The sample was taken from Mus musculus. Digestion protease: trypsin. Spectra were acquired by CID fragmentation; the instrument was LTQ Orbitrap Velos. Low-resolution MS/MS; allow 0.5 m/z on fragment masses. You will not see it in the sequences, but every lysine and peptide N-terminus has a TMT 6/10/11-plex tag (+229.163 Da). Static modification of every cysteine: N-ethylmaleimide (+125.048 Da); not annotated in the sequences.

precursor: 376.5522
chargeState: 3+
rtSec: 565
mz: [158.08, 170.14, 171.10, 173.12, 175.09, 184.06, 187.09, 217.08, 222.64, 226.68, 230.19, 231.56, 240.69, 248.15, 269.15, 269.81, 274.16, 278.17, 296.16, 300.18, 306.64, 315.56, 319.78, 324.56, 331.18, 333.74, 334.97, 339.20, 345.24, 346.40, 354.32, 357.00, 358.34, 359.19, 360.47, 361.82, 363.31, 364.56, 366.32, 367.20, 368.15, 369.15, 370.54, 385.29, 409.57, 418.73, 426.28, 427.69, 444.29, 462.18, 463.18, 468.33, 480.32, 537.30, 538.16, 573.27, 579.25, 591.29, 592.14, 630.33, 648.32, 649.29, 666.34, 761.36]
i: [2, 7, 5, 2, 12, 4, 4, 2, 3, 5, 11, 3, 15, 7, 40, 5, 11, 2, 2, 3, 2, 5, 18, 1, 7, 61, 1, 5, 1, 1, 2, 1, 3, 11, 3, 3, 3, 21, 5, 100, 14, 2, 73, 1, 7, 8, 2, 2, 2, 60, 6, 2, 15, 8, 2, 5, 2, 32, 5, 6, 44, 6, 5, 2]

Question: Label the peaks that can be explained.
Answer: 158.08 is y1-17, 175.09 is y1, 184.06 is b1^2, 240.69 is b2^2, 269.15 is b3^2, 274.16 is y2, 333.74 is b4^2, 339.20 is a1, 367.20 is b1, 368.15 is b1+i, 370.54 is parent-18^3, 418.73 is b6-18^2, 427.69 is b6^2, 462.18 is y4, 463.18 is y4+i, 480.32 is b2, 537.30 is b3, 538.16 is b3+i, 573.27 is y5-18, 591.29 is y5, 592.14 is y5+i, 630.33 is y6-18, 648.32 is y6, 649.29 is y6+i, 666.34 is b4, 761.36 is y7

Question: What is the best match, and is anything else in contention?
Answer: HLGESTVR, probability 99%

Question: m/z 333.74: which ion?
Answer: mz=333.74; ion=b4^2; description=the first 4 residues (HLGE), charge 2+

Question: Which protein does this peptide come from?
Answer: ATP synthase F(1) complex catalytic subunit beta, mitochondrial (Atp5f1b, P56480), residues 102 to 109.

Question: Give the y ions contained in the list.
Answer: y1, y2, y4, y5, y6 and y7.

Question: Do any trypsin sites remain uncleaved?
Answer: No missed sites.